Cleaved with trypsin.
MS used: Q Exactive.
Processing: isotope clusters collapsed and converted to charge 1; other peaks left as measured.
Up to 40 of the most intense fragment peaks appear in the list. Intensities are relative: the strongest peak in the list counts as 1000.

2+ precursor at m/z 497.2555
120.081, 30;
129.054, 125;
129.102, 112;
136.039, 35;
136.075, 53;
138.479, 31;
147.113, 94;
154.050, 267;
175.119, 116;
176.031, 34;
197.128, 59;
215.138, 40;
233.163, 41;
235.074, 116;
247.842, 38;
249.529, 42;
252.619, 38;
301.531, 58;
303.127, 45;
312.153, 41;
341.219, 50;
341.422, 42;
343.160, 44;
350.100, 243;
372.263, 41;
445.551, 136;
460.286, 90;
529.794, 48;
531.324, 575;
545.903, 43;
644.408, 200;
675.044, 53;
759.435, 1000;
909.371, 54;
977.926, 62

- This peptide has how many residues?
  Residues: 9.

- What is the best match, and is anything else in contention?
  SM[+15.9949]DIALATR (99%)

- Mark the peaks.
  175.12: y(1), 235.07: b(2), 350.10: b(3), 460.29: y(4), 531.32: y(5), 644.41: y(6), 759.44: y(7)

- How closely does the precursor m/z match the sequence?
  With a calculated m/z of 497.2553, the error comes to +0.4 ppm.